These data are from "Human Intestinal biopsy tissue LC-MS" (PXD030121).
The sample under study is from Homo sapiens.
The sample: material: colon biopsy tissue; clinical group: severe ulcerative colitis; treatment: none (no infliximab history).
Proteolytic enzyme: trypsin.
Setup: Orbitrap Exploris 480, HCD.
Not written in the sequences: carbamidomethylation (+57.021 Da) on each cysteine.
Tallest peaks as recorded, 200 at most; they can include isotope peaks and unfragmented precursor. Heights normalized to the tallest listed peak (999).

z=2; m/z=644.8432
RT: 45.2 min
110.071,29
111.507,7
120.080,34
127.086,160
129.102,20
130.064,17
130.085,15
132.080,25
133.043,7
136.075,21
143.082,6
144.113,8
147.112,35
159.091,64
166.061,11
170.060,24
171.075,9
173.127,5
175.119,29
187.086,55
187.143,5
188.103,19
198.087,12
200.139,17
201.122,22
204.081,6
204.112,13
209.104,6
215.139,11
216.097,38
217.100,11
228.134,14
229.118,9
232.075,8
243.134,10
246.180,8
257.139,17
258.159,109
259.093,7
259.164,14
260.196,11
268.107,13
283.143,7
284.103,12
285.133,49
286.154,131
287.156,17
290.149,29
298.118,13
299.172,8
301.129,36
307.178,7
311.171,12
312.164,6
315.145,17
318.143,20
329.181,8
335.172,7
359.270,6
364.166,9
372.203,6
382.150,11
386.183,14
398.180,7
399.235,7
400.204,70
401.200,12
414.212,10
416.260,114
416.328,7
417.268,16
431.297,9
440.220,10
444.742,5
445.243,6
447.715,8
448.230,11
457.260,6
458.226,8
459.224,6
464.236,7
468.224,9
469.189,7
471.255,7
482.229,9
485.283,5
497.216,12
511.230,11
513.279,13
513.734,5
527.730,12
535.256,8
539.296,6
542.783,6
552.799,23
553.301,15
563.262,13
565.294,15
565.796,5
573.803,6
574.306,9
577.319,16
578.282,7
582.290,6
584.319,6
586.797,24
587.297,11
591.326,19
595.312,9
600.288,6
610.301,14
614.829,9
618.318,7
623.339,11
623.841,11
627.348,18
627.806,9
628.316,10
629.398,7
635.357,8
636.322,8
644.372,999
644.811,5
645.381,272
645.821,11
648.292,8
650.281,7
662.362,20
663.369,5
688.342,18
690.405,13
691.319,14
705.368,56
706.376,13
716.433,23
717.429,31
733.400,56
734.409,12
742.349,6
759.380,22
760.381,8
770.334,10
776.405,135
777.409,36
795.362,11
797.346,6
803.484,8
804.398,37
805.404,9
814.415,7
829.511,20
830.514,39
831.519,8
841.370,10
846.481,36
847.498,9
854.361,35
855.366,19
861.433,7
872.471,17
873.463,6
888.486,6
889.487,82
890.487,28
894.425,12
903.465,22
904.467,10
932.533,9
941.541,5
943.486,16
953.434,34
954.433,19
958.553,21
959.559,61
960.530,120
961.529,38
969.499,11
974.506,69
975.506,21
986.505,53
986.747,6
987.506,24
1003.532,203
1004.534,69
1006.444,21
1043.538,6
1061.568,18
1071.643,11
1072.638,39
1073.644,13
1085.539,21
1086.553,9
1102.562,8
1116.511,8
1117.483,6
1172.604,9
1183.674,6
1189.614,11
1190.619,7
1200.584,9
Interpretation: VWNLANCK[+43.0058]LK
Reliability: fairly high
Next best: none found
Elemental formula: C57H93N17O15S; Monoisotopic mass: 1287.6758 Da; Share of listed intensity explained: 25%; Bond coverage: 9 of 9; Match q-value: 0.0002; From protein: Small ribosomal subunit protein RACK1 (RACK1, P63244); Protein positions: 176-185; Protein's organism: Homo sapiens; Observed mass: 1287.672 Da; Order not shown by the fragments: none
Fragment assignments:
129.102 → y1-18
130.085 → y1-17
133.043 → Imm-C(cam)
147.112 → y1
159.091 → Imm-W
258.159 → a2
259.164 → a2 13C
260.196 → y2
286.154 → b2
287.156 → b2 13C
299.172 → NLA internal
372.203 → a3
414.212 → WNL internal
431.297 → y3
485.283 → a4
513.279 → b4
584.319 → b5
586.797 → y9-17^2+
587.297 → y9-17^2+ 13C
591.326 → y4
595.312 → y9^2+
688.342 → y5-17
705.368 → y5
706.376 → y5 13C
759.380 → y6-17
760.381 → y6-17 13C
776.405 → y6
777.409 → y6 13C
841.370 → b7-17
889.487 → y7
890.487 → y7 13C
986.505 → y8-17
987.506 → y8-17 13C
1003.532 → y8
1004.534 → y8 13C
1189.614 → y9
1190.619 → y9 13C